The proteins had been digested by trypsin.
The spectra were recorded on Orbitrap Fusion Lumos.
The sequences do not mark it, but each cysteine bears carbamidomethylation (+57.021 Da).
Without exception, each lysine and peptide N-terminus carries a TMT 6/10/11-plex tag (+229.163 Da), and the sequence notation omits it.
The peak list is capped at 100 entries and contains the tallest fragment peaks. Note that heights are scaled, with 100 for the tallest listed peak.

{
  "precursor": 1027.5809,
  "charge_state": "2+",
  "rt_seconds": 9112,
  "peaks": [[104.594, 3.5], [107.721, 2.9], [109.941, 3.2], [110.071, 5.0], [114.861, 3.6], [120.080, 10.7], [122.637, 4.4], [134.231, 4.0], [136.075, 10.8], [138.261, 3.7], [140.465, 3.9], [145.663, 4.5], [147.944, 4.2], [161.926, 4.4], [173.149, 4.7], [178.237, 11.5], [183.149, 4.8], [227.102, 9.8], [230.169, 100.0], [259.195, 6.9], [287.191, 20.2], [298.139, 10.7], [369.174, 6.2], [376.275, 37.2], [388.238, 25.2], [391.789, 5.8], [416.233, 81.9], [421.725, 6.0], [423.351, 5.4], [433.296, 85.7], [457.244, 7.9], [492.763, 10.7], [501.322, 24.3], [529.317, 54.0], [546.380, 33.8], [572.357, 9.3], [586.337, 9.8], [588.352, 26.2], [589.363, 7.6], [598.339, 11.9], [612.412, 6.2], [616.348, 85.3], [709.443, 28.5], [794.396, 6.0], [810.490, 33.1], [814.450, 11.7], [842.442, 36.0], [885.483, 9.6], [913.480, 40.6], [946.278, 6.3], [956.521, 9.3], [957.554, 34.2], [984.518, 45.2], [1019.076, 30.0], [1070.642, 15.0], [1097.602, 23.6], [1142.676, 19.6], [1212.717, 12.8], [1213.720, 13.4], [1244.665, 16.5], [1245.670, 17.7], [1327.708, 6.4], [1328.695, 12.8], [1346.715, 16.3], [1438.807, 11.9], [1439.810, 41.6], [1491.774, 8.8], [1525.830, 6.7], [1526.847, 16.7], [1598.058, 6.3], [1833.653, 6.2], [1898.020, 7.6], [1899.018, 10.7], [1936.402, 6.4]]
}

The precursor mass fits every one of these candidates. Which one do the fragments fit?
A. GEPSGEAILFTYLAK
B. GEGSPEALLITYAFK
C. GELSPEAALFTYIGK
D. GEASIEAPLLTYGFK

Answer: C
Matching the b and y ions to the spectrum gives 3 for A, 3 for B, 19 for C and 7 for D.

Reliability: 0.99
Fragment ions:
120.080 → Imm-F
136.075 → Imm-Y
227.102 → PE internal
230.169 → whole tag
259.195 → a1
287.191 → b1
298.139 → PEA internal
369.174 → PEAA internal
376.275 → y1
388.238 → a2
416.233 → b2
433.296 → y2
501.322 → a3
529.317 → b3
546.380 → y3
588.352 → a4
598.339 → b4-H2O
616.348 → b4
709.443 → y4
810.490 → y5
814.450 → a6
842.442 → b6
885.483 → a7
913.480 → b7
956.521 → a8
957.554 → y6
984.518 → b8
1070.642 → y7
1097.602 → b9
1212.717 → y9
1213.720 → y9 13C
1244.665 → b10
1245.670 → b10 13C
1327.708 → b11-H2O
1438.807 → y11
1525.830 → y12